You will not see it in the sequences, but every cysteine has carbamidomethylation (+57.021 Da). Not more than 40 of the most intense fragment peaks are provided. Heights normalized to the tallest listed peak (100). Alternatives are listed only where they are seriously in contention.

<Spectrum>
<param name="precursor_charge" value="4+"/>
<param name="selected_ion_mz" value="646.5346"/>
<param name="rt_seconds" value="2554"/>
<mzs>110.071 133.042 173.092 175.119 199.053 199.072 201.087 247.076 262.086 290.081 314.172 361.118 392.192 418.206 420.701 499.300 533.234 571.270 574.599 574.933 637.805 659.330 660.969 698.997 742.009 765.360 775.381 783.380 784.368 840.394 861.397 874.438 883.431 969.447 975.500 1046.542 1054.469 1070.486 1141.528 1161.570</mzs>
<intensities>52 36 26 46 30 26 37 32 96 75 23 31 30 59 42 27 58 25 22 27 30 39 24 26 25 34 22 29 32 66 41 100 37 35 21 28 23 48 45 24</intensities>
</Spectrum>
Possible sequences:
#1 CEAELMQHQSEVATEGHLDQDR (prob. 0.99)
Calculated monoisotopic mass: 2582.1126 Da | Source protein: Myb family DNA-binding domain-containing protein (TGME49_275480, S8GDA5) | Species: Toxoplasma gondii
Fragment annotation: 175.119 -> y1 +R | 418.206 -> y3 +QD | 533.234 -> y4 +D | 783.380 -> y6 +HL | 392.192 -> y6 2+ | 840.394 -> y7 +G | 420.701 -> y7 2+ | 969.447 -> y8 +E | 1070.486 -> y9 +T | 1141.528 -> y10 +A | 571.270 -> y10 2+ | 861.397 -> y15 2+ | 574.599 -> y15 3+ | 660.969 -> y17 3+ +MQ | 765.360 -> y20 3+ +AEL | 290.081 -> b2 +CE | 361.118 -> b3 +A | 784.368 -> y14-NH3 2+ | 133.042 -> a1 | 262.086 -> a2 | 173.092 -> internal-AT | 201.087 -> internal-EA | 314.172 -> internal-AEL | 110.071 -> H immonium | 574.933 -> y15 3+ isotope

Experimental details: The sample was prepared from Toxoplasma gondii ME49. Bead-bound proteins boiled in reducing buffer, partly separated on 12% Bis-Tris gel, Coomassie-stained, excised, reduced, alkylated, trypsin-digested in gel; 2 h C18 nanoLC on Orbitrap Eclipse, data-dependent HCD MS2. Recorded for this sample: strain: ME49; extract: in-gel tryptic digest. Proteolytic enzyme: trypsin. Measurements were performed with Orbitrap Eclipse as the instrument.